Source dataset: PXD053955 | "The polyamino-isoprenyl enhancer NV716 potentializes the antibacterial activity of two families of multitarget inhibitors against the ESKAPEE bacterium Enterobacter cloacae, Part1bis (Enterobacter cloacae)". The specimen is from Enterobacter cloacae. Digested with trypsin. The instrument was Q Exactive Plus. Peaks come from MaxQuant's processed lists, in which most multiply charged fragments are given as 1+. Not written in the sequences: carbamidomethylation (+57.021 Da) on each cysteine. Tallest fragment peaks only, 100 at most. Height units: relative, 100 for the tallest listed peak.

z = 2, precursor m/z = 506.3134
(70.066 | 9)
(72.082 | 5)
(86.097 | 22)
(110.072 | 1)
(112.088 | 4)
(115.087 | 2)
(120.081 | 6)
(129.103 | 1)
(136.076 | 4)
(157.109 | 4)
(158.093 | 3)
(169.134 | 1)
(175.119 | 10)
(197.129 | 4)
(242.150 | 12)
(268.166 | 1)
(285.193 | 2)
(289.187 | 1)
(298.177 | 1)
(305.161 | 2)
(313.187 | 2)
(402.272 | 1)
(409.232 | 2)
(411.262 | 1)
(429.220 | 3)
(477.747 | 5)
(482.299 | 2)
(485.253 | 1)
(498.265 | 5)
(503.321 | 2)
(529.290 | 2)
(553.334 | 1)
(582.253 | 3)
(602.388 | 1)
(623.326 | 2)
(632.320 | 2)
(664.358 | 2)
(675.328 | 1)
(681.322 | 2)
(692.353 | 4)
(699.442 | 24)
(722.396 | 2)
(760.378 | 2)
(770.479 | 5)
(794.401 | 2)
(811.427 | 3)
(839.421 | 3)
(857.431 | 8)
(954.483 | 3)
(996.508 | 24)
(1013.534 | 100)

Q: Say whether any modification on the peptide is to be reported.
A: No, there is none to report.

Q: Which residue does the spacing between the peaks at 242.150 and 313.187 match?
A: The peaks are 71.037 apart, matching alanine (A) with residue mass 71.037.

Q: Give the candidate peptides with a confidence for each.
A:
- AGLAPVTLAAK	near certain, 99%

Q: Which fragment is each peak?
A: 70.07: immonium P, 72.08: immonium V, 86.10: immonium L/I, 129.10: y1-H2O, 242.15: b3, 268.17: int(APV), 285.19: a4, 289.19: y3, 298.18: int(PVT), 313.19: b4, 402.27: y4, 411.26: int(PVTL), 482.30: int(PVTLA), 503.32: y5, 553.33: int(PVTLAA), 602.39: y6, 699.44: y7, 770.48: y8

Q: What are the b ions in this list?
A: b3 and b4.

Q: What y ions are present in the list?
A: y3, y4, y5, y6, y7 and y8.

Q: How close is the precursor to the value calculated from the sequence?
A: Computed m/z 506.3135, giving -0.2 ppm error.

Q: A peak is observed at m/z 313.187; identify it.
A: It is b4 at m/z 313.187: the first 4 residues (AGLA), charge 1+.